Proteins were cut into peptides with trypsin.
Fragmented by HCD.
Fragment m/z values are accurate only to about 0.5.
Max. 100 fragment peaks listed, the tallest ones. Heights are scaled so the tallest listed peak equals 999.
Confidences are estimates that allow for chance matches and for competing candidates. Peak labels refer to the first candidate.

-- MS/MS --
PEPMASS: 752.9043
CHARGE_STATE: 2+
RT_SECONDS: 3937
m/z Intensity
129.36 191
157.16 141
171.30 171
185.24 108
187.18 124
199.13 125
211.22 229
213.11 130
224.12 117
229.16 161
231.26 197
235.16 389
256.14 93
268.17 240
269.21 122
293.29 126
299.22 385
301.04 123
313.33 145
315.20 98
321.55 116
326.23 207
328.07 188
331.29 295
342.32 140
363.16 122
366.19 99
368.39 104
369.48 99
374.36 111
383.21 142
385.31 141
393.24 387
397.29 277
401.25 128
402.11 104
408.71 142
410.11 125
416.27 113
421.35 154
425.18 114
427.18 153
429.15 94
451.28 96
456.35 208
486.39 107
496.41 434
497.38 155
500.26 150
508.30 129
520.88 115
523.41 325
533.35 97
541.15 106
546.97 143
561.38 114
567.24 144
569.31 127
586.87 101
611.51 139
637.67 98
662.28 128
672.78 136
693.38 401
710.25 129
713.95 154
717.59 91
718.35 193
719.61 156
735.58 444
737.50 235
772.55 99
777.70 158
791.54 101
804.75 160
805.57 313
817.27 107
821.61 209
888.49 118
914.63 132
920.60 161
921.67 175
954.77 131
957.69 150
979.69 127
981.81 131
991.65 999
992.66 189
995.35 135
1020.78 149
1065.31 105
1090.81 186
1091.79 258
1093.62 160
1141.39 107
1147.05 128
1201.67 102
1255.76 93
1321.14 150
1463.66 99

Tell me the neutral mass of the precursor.
With 1.00728 as the proton mass, (m/z − 1.00728) × 2 = 1503.794 Da.

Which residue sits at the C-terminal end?
K = lysine.

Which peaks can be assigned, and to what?
mz,ion
991.65,y10
496.41,b5-H2O or y10^2
693.38,y7
393.24,y3
397.29,b4-H2O
268.17,b3-H2O
821.61,y8
992.66,y10 M+1
1090.81,y11
920.60,y9
157.16,a2
508.30,y4
979.69,b11-H2O
561.38,y5-H2O
185.24,b2
486.39,a5

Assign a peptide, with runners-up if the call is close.
1. LATEVAVQGGADFVK [0.99]